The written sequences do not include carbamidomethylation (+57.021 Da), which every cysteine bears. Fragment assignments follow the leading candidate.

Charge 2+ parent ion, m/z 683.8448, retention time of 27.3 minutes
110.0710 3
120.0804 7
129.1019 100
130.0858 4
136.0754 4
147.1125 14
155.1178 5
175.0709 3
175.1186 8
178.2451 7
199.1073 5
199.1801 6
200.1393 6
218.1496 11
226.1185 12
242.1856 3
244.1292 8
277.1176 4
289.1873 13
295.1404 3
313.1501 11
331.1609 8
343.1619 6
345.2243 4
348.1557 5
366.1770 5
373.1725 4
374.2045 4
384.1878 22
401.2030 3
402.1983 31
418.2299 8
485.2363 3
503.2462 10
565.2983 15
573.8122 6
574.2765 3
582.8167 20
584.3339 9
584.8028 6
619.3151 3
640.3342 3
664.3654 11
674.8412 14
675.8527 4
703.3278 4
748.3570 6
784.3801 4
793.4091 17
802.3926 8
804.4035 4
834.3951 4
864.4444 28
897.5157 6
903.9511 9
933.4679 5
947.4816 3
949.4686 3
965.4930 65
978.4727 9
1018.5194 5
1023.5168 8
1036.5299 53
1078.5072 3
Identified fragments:
y1+ +K: 147.11
y2+ +A: 218.15
y3+ +A: 289.19
y4+ +E: 418.23
y5+ +F: 565.30
y6+ +V: 664.37
y7+ +E: 793.41
y8+ +A: 864.44
y9+ +T: 965.49
y10+ +A: 1036.53
y11++ +K: 582.82
y12++ +D: 640.33
b3+ +SDK: 331.16
b4+ +A: 402.20
b5+ +T: 503.25
b7+ +AE: 703.33
b8+ +V: 802.39
b9+ +F: 949.47
b10+ +E: 1078.51
y1-H2O+: 129.10
y1-NH3+: 130.09
y2-H2O+: 200.14
y4-NH3+: 401.20
y9-H2O+: 947.48
y10-H2O+: 1018.52
y11-H2O++: 573.81
b3-H2O+: 313.15
b4-H2O+: 384.19
b5-H2O+: 485.24
b7-H2O++: 343.16
b8-H2O+: 784.38
a2+: 175.07
a4+: 374.20
prec-H2O++: 674.84
internal DK: 244.13
internal FE: 277.12
internal FEA: 348.16
internal ATAE: 373.17
imm(F): 120.08
Interpretation: SDKATAEVFEAAK
Conf.: 99%
Alternatives: none
Formula: C59H95N15O22 | Monoisotopic mass: 1365.6776 Da | Share of listed intensity explained: 80% | Cleavages seen: 12 of 12 | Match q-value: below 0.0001 | Stretches of unproven order: none

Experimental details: The sample analysed here came from Prevotella intermedia ATCC 25611 = DSM 20706. Sample conditions: strain: ATCC 25611. The protease here was trypsin. For these measurements the instrument was Orbitrap Fusion Lumos.